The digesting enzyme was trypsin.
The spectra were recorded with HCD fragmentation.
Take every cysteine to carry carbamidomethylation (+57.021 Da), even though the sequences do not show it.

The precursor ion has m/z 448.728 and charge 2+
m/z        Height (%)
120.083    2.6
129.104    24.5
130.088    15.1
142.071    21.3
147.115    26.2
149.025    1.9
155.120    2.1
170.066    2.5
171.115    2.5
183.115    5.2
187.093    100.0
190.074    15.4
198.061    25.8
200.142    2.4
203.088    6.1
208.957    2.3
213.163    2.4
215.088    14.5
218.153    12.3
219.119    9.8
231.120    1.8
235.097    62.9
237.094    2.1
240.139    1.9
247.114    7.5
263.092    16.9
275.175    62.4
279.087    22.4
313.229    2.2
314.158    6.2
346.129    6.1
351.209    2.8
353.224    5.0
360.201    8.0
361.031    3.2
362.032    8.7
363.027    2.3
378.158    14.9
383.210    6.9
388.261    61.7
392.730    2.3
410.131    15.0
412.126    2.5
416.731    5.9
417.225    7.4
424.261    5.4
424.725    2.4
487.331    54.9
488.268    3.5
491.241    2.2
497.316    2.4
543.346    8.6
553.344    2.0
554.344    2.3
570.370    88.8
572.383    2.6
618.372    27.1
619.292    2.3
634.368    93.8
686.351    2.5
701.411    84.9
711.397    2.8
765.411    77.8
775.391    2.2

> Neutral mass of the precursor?
895.441 Da [(m/z − 1.00728) × 2].

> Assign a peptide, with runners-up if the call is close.
MMM[Oxidation]VLGAK - good, 90%; alternatively MM[Oxidation]MVLGAK - speculative, 5%

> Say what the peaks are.
y1-H2O	129.104
y1-NH3	130.088
y1	147.115
internal LG	171.115
y2-H2O	200.142
internal VL	213.163
y2	218.153
internal M[Oxidation]V-CO	219.119
a2	235.097
internal M[Oxidation]V	247.114
b2	263.092
y3	275.175
internal MM[Oxidation]	279.087
b3-CH4SO	346.129
y7-CH4SO^2	351.209
internal M[Oxidation]VL	360.201
internal MM[Oxidation]V	378.158
y7^2	383.210
y4	388.261
b3	410.131
parent-CH4SO^2	416.731
internal M[Oxidation]VLG	417.225
y5	487.331
internal MM[Oxidation]VL	491.241
y6-CH4SO	570.370
y6	634.368
b7-CH4SO	686.351
y7-CH4SO	701.411
y7	765.411

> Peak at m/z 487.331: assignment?
m/z 487.331 is identified as y5, representing the last 5 residues (VLGAK), charge 1+.